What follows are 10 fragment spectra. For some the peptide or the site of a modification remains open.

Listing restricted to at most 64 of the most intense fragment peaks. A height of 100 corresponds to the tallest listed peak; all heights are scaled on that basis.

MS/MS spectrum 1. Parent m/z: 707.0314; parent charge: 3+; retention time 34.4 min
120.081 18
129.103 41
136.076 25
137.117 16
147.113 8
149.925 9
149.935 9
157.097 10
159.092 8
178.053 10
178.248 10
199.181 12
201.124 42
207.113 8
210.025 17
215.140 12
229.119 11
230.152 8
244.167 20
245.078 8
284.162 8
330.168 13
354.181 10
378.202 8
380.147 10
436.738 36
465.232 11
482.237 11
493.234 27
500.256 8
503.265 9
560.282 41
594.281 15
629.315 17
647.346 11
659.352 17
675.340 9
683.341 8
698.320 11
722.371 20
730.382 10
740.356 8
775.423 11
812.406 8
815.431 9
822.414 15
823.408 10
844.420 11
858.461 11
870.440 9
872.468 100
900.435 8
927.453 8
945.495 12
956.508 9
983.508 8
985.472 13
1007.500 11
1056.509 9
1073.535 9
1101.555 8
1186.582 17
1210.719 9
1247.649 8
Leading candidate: GVFTKPIDSSSQPQQQFPK
Confidence: 0.99
Peaks accounted for:
120.081 18 imm. F
129.103 41 a2
136.076 25 none
137.117 16 none
147.113 8 y1
149.925 9 none
149.935 9 none
157.097 10 b2
159.092 8 none
178.053 10 none
178.248 10 none
199.181 12 none
201.124 42 none
207.113 8 none
210.025 17 none
215.140 12 none
229.119 11 none
230.152 8 none
244.167 20 y2
245.078 8 none
284.162 8 none
330.168 13 none
354.181 10 internal QPQ
378.202 8 none
380.147 10 none
436.738 36 y7 2+
465.232 11 none
482.237 11 internal QPQQ
493.234 27 none
500.256 8 none
503.265 9 none
560.282 41 b11 2+
594.281 15 none
629.315 17 none
647.346 11 y5
659.352 17 none
675.340 9 none
683.341 8 none
698.320 11 none
722.371 20 none
730.382 10 none
740.356 8 none
775.423 11 y6
812.406 8 none
815.431 9 none
822.414 15 none
823.408 10 none
844.420 11 none
858.461 11 b8
870.440 9 none
872.468 100 y7
900.435 8 none
927.453 8 none
945.495 12 b9
956.508 9 none
983.508 8 y8-NH3
985.472 13 none
1007.500 11 none
1056.509 9 none
1073.535 9 none
1101.555 8 b11-H2O
1186.582 17 none
1210.719 9 none
1247.649 8 b12

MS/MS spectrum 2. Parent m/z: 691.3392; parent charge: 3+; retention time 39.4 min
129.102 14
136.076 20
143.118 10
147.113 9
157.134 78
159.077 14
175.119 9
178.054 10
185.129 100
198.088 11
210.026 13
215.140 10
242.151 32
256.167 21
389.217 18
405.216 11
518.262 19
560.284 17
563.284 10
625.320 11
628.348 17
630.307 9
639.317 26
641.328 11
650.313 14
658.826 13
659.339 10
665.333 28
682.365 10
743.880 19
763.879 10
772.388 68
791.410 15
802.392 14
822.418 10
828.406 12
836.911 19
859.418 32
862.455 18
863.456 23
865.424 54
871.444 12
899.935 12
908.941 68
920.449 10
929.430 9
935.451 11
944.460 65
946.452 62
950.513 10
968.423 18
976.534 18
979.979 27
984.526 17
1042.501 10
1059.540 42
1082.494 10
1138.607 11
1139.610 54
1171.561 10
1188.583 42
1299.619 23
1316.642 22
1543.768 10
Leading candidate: LAASGEGGLQELSGHFENQK
Confidence: 0.99
Peaks accounted for:
129.102 14 none
136.076 20 none
143.118 10 none
147.113 9 y1
157.134 78 a2
159.077 14 none
175.119 9 none
178.054 10 none
185.129 100 b2
198.088 11 none
210.026 13 none
215.140 10 none
242.151 32 none
256.167 21 b3
389.217 18 y3
405.216 11 none
518.262 19 y4
560.284 17 none
563.284 10 none
625.320 11 none
628.348 17 none
630.307 9 none
639.317 26 none
641.328 11 none
650.313 14 y11-NH3 2+
658.826 13 y11 2+
659.339 10 none
665.333 28 y5
682.365 10 none
743.880 19 y13 2+
763.879 10 y14-NH3 2+
772.388 68 y14 2+
791.410 15 none
802.392 14 y6
822.418 10 none
828.406 12 y15-NH3 2+
836.911 19 y15 2+
859.418 32 y7
862.455 18 none
863.456 23 none
865.424 54 y16 2+
871.444 12 none
899.935 12 y17-H2O 2+
908.941 68 y17 2+
920.449 10 none
929.430 9 y8-NH3
935.451 11 y18-H2O 2+
944.460 65 y18 2+
946.452 62 y8
950.513 10 none
968.423 18 none
976.534 18 none
979.979 27 y19 2+
984.526 17 none
1042.501 10 y9-NH3
1059.540 42 y9
1082.494 10 none
1138.607 11 none
1139.610 54 none
1171.561 10 y10-NH3
1188.583 42 y10
1299.619 23 y11-NH3
1316.642 22 y11
1543.768 10 y14

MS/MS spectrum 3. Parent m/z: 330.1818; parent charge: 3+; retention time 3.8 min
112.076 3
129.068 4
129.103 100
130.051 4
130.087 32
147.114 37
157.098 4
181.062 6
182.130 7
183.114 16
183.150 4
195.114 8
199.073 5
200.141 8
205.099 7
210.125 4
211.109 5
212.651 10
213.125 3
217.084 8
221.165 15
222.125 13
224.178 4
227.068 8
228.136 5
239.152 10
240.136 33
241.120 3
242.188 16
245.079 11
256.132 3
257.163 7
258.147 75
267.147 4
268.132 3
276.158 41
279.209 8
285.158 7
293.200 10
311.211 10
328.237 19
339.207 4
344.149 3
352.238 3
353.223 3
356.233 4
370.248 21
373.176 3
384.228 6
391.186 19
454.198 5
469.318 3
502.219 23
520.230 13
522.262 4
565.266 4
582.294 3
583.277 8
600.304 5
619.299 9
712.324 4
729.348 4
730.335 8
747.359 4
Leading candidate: LKQVEDEK
Confidence: 0.99
Peaks accounted for:
112.076 3 none
129.068 4 none
129.103 100 y1-H2O
130.051 4 none
130.087 32 y1-NH3
147.114 37 y1
157.098 4 none
181.062 6 none
182.130 7 none
183.114 16 none
183.150 4 none
195.114 8 none
199.073 5 none
200.141 8 internal QV-CO
205.099 7 none
210.125 4 none
211.109 5 none
212.651 10 none
213.125 3 none
217.084 8 internal ED-CO
221.165 15 none
222.125 13 none
224.178 4 b2-H2O
227.068 8 internal ED-H2O
228.136 5 internal QV
239.152 10 none
240.136 33 none
241.120 3 none
242.188 16 b2
245.079 11 internal ED
256.132 3 none
257.163 7 internal KQ
258.147 75 y2-H2O
267.147 4 none
268.132 3 none
276.158 41 y2
279.209 8 none
285.158 7 none
293.200 10 none
311.211 10 none
328.237 19 none
339.207 4 none
344.149 3 internal VED
352.238 3 b3-H2O
353.223 3 b3-NH3
356.233 4 internal KQV
370.248 21 b3
373.176 3 y3-H2O
384.228 6 none
391.186 19 y3
454.198 5 none
469.318 3 b4
502.219 23 y4-H2O
520.230 13 y4
522.262 4 none
565.266 4 none
582.294 3 none
583.277 8 none
600.304 5 none
619.299 9 y5
712.324 4 none
729.348 4 y6-H2O
730.335 8 y6-NH3
747.359 4 y6

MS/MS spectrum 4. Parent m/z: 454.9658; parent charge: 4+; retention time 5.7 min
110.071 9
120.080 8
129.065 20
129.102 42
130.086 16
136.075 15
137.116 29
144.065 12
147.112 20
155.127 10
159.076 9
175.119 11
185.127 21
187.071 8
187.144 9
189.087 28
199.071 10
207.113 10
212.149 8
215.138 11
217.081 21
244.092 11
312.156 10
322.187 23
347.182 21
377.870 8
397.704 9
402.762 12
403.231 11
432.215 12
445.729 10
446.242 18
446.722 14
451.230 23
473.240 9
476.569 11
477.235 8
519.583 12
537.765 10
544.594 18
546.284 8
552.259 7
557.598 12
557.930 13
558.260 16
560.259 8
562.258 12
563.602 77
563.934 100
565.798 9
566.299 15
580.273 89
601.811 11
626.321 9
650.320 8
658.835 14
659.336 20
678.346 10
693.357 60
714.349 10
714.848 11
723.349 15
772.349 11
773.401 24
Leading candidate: GAGGEENKENERPSAGSK
Confidence: 0.99
Peaks accounted for:
110.071 9 none
120.080 8 none
129.065 20 b2
129.102 42 y1-H2O
130.086 16 y1-NH3
136.075 15 none
137.116 29 none
144.065 12 none
147.112 20 y1
155.127 10 none
159.076 9 none
175.119 11 none
185.127 21 none
187.071 8 none
187.144 9 none
189.087 28 none
199.071 10 none
207.113 10 none
212.149 8 none
215.138 11 none
217.081 21 none
244.092 11 internal GGE
312.156 10 none
322.187 23 none
347.182 21 none
377.870 8 none
397.704 9 none
402.762 12 none
403.231 11 none
432.215 12 y5-NH3
445.729 10 none
446.242 18 none
446.722 14 none
451.230 23 none
473.240 9 y9 2+
476.569 11 none
477.235 8 none
519.583 12 none
537.765 10 y10 2+
544.594 18 y15 3+
546.284 8 y6
552.259 7 none
557.598 12 none
557.930 13 none
558.260 16 none
560.259 8 none
562.258 12 none
563.602 77 y16 3+
563.934 100 y16 3+ iso1
565.798 9 none
566.299 15 none
580.273 89 none
601.811 11 y11 2+
626.321 9 none
650.320 8 y12-NH3 2+
658.835 14 y12 2+
659.336 20 y12 2+ iso1
678.346 10 none
693.357 60 none
714.349 10 y13-H2O 2+
714.848 11 y13-NH3 2+
723.349 15 y13 2+
772.349 11 none
773.401 24 none

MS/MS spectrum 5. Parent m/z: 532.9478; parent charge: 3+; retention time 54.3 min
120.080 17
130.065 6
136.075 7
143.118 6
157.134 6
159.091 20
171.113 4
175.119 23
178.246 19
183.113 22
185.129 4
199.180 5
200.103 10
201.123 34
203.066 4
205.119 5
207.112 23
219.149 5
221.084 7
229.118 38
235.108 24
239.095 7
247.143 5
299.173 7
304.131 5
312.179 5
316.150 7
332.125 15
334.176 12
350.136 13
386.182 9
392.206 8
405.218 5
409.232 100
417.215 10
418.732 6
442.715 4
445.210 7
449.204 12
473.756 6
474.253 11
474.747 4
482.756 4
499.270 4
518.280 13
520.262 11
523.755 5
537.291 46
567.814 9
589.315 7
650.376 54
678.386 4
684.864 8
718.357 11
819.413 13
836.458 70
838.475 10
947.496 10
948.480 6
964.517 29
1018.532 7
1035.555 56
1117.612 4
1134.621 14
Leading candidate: LDSFVAQWLQPHR
Confidence: 0.99
Peaks accounted for:
120.080 17 imm. F
130.065 6 none
136.075 7 none
143.118 6 internal VA-CO
157.134 6 none
159.091 20 imm. W
171.113 4 internal VA
175.119 23 y1
178.246 19 none
183.113 22 none
185.129 4 none
199.180 5 none
200.103 10 internal AQ
201.123 34 a2
203.066 4 internal DS
205.119 5 y3 2+
207.112 23 internal SF-CO
219.149 5 internal FV-CO
221.084 7 none
229.118 38 b2
235.108 24 internal SF
239.095 7 none
247.143 5 internal FV
299.173 7 internal VAQ
304.131 5 none
312.179 5 y2
316.150 7 b3
332.125 15 internal DSF-H2O
334.176 12 internal SFV
350.136 13 internal DSF
386.182 9 internal AQW
392.206 8 y3-NH3
405.218 5 internal SFVA
409.232 100 y3
417.215 10 none
418.732 6 y6 2+
442.715 4 none
445.210 7 b4-H2O
449.204 12 internal DSFV
473.756 6 none
474.253 11 y7-NH3 2+
474.747 4 none
482.756 4 y7 2+
499.270 4 internal AQWL
518.280 13 y8 2+
520.262 11 y4-NH3
523.755 5 none
537.291 46 y4
567.814 9 y9 2+
589.315 7 none
650.376 54 y5
678.386 4 none
684.864 8 y11 2+
718.357 11 none
819.413 13 none
836.458 70 y6
838.475 10 none
947.496 10 y7-NH3
948.480 6 none
964.517 29 y7
1018.532 7 y8-NH3
1035.555 56 y8
1117.612 4 none
1134.621 14 y9

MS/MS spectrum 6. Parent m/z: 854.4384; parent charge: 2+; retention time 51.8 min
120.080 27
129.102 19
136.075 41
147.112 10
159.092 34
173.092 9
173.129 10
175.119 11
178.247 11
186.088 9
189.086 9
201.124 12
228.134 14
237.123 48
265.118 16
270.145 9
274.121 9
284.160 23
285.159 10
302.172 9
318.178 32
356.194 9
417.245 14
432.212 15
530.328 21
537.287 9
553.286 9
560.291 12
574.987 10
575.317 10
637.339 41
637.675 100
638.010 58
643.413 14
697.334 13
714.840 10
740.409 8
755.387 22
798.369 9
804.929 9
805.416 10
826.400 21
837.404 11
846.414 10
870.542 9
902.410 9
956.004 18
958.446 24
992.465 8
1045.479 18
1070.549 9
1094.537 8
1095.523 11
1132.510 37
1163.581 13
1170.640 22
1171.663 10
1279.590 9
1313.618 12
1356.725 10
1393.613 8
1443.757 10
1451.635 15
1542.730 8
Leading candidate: TYSWDNAQVILVGNK
Confidence: 0.80
Also possible: TYSWDNAQVLLVGNK (0.20)
I/L variants: identical fragment masses.
Peaks accounted for (first sequence):
120.080 27 none
129.102 19 y1-H2O
136.075 41 imm. Y
147.112 10 y1
159.092 34 imm. W
173.092 9 none
173.129 10 none
175.119 11 none
178.247 11 none
186.088 9 none
189.086 9 none
201.124 12 none
228.134 14 none
237.123 48 a2
265.118 16 b2
270.145 9 none
274.121 9 none
284.160 23 none
285.159 10 none
302.172 9 none
318.178 32 y3
356.194 9 none
417.245 14 y4
432.212 15 none
530.328 21 y5
537.287 9 none
553.286 9 none
560.291 12 none
574.987 10 none
575.317 10 none
637.339 41 none
637.675 100 none
638.010 58 none
643.413 14 y6
697.334 13 none
714.840 10 none
740.409 8 none
755.387 22 none
798.369 9 none
804.929 9 none
805.416 10 none
826.400 21 none
837.404 11 none
846.414 10 none
870.542 9 y8
902.410 9 none
956.004 18 none
958.446 24 none
992.465 8 none
1045.479 18 none
1070.549 9 none
1094.537 8 none
1095.523 11 none
1132.510 37 none
1163.581 13 none
1170.640 22 y11
1171.663 10 none
1279.590 9 none
1313.618 12 none
1356.725 10 y12
1393.613 8 none
1443.757 10 y13
1451.635 15 none
1542.730 8 none

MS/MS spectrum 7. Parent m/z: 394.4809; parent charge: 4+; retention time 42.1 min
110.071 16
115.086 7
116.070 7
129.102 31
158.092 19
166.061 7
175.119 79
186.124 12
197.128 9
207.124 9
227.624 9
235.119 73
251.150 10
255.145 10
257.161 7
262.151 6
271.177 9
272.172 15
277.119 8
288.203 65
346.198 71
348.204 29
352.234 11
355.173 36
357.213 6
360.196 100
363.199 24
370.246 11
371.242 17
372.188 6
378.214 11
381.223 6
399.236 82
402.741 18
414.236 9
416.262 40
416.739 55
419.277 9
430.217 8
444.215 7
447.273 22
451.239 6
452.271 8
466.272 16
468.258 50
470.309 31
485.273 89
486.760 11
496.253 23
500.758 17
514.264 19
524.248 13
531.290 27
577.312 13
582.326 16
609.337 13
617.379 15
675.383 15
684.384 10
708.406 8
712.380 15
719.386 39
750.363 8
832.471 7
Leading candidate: AGKLDPHLVLDQLR
Confidence: 0.99
Peaks accounted for:
110.071 16 imm. H
115.086 7 none
116.070 7 none
129.102 31 none
158.092 19 y1-NH3
166.061 7 none
175.119 79 y1
186.124 12 internal GK
197.128 9 none
207.124 9 internal PH-CO
227.624 9 none
235.119 73 internal PH
251.150 10 internal HL
255.145 10 none
257.161 7 b3
262.151 6 none
271.177 9 y2-NH3
272.172 15 none
277.119 8 none
288.203 65 y2
346.198 71 none
348.204 29 internal PHL
352.234 11 b4-H2O
355.173 36 none
357.213 6 internal KLD
360.196 100 b7 2+
363.199 24 none
370.246 11 b4
371.242 17 none
372.188 6 none
378.214 11 none
381.223 6 none
399.236 82 y3-NH3
402.741 18 none
414.236 9 internal GKLD
416.262 40 y3
416.739 55 b8 2+
419.277 9 none
430.217 8 none
444.215 7 none
447.273 22 internal PHLV
451.239 6 none
452.271 8 none
466.272 16 b9 2+
468.258 50 none
470.309 31 none
485.273 89 b5
486.760 11 none
496.253 23 none
500.758 17 none
514.264 19 y4-NH3
524.248 13 none
531.290 27 y4
577.312 13 none
582.326 16 b6
609.337 13 none
617.379 15 none
675.383 15 internal PHLVLD
684.384 10 none
708.406 8 none
712.380 15 none
719.386 39 b7
750.363 8 none
832.471 7 b8

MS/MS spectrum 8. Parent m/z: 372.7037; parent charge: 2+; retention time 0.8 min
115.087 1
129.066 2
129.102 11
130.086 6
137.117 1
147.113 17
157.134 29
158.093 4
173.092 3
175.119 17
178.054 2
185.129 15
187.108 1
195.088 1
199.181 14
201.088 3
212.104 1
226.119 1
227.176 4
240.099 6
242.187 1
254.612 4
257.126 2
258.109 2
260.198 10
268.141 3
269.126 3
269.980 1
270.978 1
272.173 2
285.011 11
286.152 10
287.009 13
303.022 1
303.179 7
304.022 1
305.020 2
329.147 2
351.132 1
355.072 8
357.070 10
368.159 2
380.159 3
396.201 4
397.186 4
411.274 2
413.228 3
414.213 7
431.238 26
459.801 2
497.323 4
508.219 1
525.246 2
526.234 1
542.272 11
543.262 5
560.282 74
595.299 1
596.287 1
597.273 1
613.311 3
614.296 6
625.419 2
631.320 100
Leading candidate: AIEGAQR
Confidence: 0.75
Also possible: IAEGAQR (0.15)
These differ by one swap of neighbours.
Peaks accounted for (first sequence):
115.087 1 none
129.066 2 internal GA
129.102 11 none
130.086 6 none
137.117 1 none
147.113 17 none
157.134 29 a2
158.093 4 y1-NH3
173.092 3 none
175.119 17 y1
178.054 2 none
185.129 15 b2
187.108 1 none
195.088 1 none
199.181 14 none
201.088 3 none
212.104 1 none
226.119 1 none
227.176 4 none
240.099 6 internal EGA-H2O
242.187 1 none
254.612 4 none
257.126 2 internal GAQ
258.109 2 internal EGA
260.198 10 none
268.141 3 none
269.126 3 none
269.980 1 none
270.978 1 none
272.173 2 none
285.011 11 none
286.152 10 y2-NH3
287.009 13 none
303.022 1 none
303.179 7 y2
304.022 1 none
305.020 2 none
329.147 2 none
351.132 1 none
355.072 8 none
357.070 10 none
368.159 2 none
380.159 3 none
396.201 4 none
397.186 4 none
411.274 2 none
413.228 3 y4-H2O
414.213 7 y4-NH3
431.238 26 y4
459.801 2 none
497.323 4 none
508.219 1 none
525.246 2 none
526.234 1 none
542.272 11 y5-H2O
543.262 5 y5-NH3
560.282 74 y5
595.299 1 none
596.287 1 none
597.273 1 none
613.311 3 none
614.296 6 none
625.419 2 none
631.320 100 none

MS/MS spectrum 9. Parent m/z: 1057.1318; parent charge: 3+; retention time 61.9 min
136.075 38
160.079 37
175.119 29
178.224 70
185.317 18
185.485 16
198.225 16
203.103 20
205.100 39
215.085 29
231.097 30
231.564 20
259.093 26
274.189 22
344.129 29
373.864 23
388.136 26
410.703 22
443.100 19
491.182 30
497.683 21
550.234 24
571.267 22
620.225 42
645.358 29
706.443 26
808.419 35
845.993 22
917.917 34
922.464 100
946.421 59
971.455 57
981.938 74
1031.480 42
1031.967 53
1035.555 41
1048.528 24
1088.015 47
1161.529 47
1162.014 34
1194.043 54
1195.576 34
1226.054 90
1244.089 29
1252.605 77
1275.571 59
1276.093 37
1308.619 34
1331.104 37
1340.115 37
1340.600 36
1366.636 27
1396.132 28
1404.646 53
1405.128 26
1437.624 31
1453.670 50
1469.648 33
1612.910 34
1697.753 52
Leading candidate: MTEEEVEM(+15.99)LVAGHEDSNGC(+57.02)INYEELVR
Confidence: 0.99
Peaks accounted for:
136.075 38 imm. Y
160.079 37 none
175.119 29 y1
178.224 70 none
185.317 18 none
185.485 16 none
198.225 16 none
203.103 20 internal TE-CO
205.100 39 a2
215.085 29 b2-H2O
231.097 30 internal TE
231.564 20 none
259.093 26 internal EE
274.189 22 y2
344.129 29 b3-H2O
373.864 23 none
388.136 26 internal EEE
410.703 22 none
443.100 19 none
491.182 30 b4
497.683 21 none
550.234 24 none
571.267 22 none
620.225 42 b5
645.358 29 y5
706.443 26 none
808.419 35 y6
845.993 22 none
917.917 34 y15 2+
922.464 100 y7
946.421 59 y16 2+
971.455 57 none
981.938 74 y17 2+
1031.480 42 y18 2+
1031.967 53 none
1035.555 41 y8
1048.528 24 none
1088.015 47 y19 2+
1161.529 47 y20 2+
1162.014 34 none
1194.043 54 none
1195.576 34 y9
1226.054 90 y21 2+
1244.089 29 none
1252.605 77 y10
1275.571 59 y22 2+
1276.093 37 none
1308.619 34 none
1331.104 37 y23-H2O 2+
1340.115 37 y23 2+
1340.600 36 none
1366.636 27 y11
1396.132 28 y24-NH3 2+
1404.646 53 y24 2+
1405.128 26 none
1437.624 31 none
1453.670 50 y12
1469.648 33 none
1612.910 34 none
1697.753 52 y14

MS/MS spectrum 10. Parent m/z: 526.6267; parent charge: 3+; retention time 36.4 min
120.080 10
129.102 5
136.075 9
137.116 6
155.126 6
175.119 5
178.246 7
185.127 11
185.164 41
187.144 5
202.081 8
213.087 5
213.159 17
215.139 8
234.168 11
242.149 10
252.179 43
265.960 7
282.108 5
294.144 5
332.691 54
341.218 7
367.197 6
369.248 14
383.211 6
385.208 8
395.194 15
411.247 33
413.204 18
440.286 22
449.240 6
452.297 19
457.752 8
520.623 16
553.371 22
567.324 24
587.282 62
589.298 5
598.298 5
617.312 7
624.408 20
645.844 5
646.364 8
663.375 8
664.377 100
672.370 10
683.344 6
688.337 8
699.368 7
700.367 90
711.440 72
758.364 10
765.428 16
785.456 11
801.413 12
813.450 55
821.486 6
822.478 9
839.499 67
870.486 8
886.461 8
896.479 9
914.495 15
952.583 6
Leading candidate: QNKESILEKFSVR
Confidence: 0.70
Peaks accounted for:
120.080 10 imm. F
129.102 5 none
136.075 9 none
137.116 6 none
155.126 6 none
175.119 5 y1
178.246 7 none
185.127 11 none
185.164 41 none
187.144 5 none
202.081 8 none
213.087 5 none
213.159 17 none
215.139 8 none
234.168 11 none
242.149 10 none
252.179 43 none
265.960 7 none
282.108 5 none
294.144 5 b5 2+
332.691 54 none
341.218 7 none
367.197 6 none
369.248 14 none
383.211 6 none
385.208 8 none
395.194 15 none
411.247 33 none
413.204 18 none
440.286 22 none
449.240 6 none
452.297 19 none
457.752 8 none
520.623 16 precursor-H2O 3+
553.371 22 none
567.324 24 none
587.282 62 b5
589.298 5 none
598.298 5 none
617.312 7 none
624.408 20 none
645.844 5 none
646.364 8 none
663.375 8 none
664.377 100 none
672.370 10 a6
683.344 6 b6-NH3
688.337 8 none
699.368 7 none
700.367 90 b6
711.440 72 none
758.364 10 none
765.428 16 y6
785.456 11 a7
801.413 12 none
813.450 55 b7
821.486 6 none
822.478 9 none
839.499 67 none
870.486 8 none
886.461 8 none
896.479 9 none
914.495 15 none
952.583 6 none

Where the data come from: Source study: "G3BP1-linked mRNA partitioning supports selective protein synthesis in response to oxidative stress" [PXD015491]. The sample was sourced from Homo sapiens. The study asks how the stress granule nucleator G3BP1 partitions mRNAs and proteins under arsenite-induced oxidative stress in prostate cancer PC-3 cells. For proteomics, APEX proximity labelling compared heavy SILAC cells expressing APEX-G3BP1 with light SILAC cells expressing empty APEX vector, with or without arsenite. Biotinylated proteins were pulled down with streptavidin and the light and heavy samples were mixed per run. Recorded for this sample: strain: PC-3; material: cells; extract: streptavidin pull-down of APEX-biotinylated proteins; silac mix: light empty-vector APEX control and heavy APEX-G3BP1. Protein digestion was performed with trypsin. Run on Orbitrap Fusion Lumos, fragmented with HCD.